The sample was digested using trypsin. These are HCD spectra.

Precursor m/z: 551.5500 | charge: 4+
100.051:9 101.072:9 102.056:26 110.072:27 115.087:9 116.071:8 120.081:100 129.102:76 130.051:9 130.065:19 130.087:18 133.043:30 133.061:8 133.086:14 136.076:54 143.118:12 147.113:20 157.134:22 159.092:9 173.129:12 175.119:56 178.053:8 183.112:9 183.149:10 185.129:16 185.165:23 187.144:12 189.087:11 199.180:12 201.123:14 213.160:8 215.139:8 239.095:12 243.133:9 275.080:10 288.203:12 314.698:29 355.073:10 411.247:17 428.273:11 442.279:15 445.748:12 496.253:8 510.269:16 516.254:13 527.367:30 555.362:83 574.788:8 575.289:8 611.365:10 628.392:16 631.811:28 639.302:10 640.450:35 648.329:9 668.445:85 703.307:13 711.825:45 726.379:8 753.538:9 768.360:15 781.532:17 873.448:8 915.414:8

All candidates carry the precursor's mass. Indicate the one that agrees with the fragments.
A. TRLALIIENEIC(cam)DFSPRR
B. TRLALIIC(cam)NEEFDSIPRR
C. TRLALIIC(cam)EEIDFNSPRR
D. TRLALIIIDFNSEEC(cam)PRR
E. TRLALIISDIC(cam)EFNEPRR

(B)

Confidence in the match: highly likely, 90%
Assigned peaks: 120.081 = immonium F, 668.445 = b(6), 555.362 = b(5), 175.119 = y(1), 711.825 = y(11)²⁺, 640.450 = a(6), 133.043 = immonium C(cam), 527.367 = a(5), 314.698 = y(5)²⁺, 631.811 = y(10)²⁺, 102.056 = immonium E, 157.134 = int(LA-CO), 411.247 = y(3)-NH3, 781.532 = b(7), 510.269 = y(8)²⁺, 628.392 = y(5), 185.129 = int(LA), 442.279 = b(4), 768.360 = y(12)²⁺, 201.123 = int(SI), 703.307 = y(11)-NH3²⁺, 445.748 = y(7)²⁺, 173.129 = int(SI-CO), 428.273 = y(3), 611.365 = y(5)-NH3, 275.080 = int(C(cam)N), 753.538 = a(7), 183.112 = int(SI-H2O), 575.289 = y(9)²⁺ M+1, 574.788 = y(9)²⁺